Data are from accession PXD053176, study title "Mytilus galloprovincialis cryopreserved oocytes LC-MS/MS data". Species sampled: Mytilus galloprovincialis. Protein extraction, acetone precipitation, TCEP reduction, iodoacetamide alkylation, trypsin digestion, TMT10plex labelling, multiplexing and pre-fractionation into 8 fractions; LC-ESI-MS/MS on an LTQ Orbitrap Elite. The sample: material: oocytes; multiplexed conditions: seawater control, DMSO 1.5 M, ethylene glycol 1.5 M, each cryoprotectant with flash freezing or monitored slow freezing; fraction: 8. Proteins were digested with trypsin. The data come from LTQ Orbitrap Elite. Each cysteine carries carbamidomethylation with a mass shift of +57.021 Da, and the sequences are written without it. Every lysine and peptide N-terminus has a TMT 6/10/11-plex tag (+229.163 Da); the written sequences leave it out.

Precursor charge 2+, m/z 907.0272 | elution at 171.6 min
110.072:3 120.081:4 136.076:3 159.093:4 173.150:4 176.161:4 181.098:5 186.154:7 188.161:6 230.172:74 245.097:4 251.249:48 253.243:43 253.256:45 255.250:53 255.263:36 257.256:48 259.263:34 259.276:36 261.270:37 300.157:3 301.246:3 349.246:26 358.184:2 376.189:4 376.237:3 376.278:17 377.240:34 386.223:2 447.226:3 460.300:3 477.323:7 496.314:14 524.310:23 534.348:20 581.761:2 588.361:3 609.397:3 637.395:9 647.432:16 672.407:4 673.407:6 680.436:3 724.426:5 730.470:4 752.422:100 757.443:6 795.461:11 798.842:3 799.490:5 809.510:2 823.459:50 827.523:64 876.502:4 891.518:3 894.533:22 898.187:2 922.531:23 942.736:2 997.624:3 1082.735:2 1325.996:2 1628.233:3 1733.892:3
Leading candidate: FFLDAVPM[+15.9949]LGTK (99%)
Modifications: oxidation on M8; Monoisotopic mass: 1812.0261 Da; Explained intensity: 53%; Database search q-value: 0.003; Observed mass: 1812.040 Da
Peaks accounted for: 120.081 is immonium F; 230.172 is cleaved tag; 300.157 is internal LDA; 349.246 is a1; 358.184 is internal PM[+15.9949]L; 376.189 is internal FLD; 376.278 is y1; 377.240 is b1; 447.226 is internal FLDA; 460.300 is y2-NH3; 477.323 is y2; 496.314 is a2; 524.310 is b2; 534.348 is y3; 609.397 is a3; 637.395 is b3; 647.432 is y4; 724.426 is a4; 730.470 is y5-CH4SO; 752.422 is b4; 795.461 is a5; 823.459 is b5; 827.523 is y6-CH4SO; 891.518 is y6; 894.533 is a6; 922.531 is b6; 997.624 is y8-CH4SO